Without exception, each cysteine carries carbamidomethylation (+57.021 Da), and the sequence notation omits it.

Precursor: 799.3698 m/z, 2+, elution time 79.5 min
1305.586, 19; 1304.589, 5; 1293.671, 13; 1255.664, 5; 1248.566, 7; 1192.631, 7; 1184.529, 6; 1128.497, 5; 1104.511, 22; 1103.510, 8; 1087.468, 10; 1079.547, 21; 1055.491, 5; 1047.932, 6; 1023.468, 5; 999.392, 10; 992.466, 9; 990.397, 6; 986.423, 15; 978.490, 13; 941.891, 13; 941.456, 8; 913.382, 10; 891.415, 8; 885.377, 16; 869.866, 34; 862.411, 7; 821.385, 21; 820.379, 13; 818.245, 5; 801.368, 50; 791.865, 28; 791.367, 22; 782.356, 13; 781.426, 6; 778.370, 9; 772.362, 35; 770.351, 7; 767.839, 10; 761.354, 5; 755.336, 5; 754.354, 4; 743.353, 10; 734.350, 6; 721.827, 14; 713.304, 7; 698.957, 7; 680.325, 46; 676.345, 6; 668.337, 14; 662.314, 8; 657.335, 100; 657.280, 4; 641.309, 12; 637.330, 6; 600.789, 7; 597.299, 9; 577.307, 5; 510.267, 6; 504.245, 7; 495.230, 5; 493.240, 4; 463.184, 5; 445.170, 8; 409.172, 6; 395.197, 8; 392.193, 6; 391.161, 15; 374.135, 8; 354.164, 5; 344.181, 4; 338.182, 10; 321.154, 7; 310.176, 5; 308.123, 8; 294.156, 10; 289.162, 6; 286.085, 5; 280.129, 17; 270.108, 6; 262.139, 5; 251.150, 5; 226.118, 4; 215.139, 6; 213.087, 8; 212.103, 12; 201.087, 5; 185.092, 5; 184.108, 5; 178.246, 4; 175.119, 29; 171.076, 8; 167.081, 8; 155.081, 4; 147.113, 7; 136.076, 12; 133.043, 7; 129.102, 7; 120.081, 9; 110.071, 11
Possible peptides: {"(carb)-LHGGSPWPPCQYR": "less likely, 35%"}
Measured neutral mass: 1596.725 Da
Annotated peaks: [(110.071, "imm H"), (129.102, "a1"), (133.043, "imm C(cam)"), (136.076, "imm Y"), (175.119, "y1"), (294.156, "b2"), (321.154, "y2-NH3"), (338.182, "y2"), (495.230, "b5"), (778.370, "b7"), (820.379, "y6"), (1103.510, "y8"), (1304.589, "y11")]

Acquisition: The sample is from Homo sapiens. Pulverised disc tissue extracted with 4M GuHCl, ethanol precipitated, reduced/alkylated, trypsin/LysC digested, high-pH reversed-phase fractionated into 4 fractions; nanoLC C18 50 cm, Orbitrap Fusion Lumos, positive DDA, HCD, label-free MaxQuant LFQ. Experimental condition: material: intervertebral disc; extract: 4M guanidine hydrochloride extract, tryptic peptides; fraction: high pH reversed-phase fraction 2. The digesting enzyme was trypsin. Instrument and fragmentation method: Orbitrap Fusion Lumos, HCD.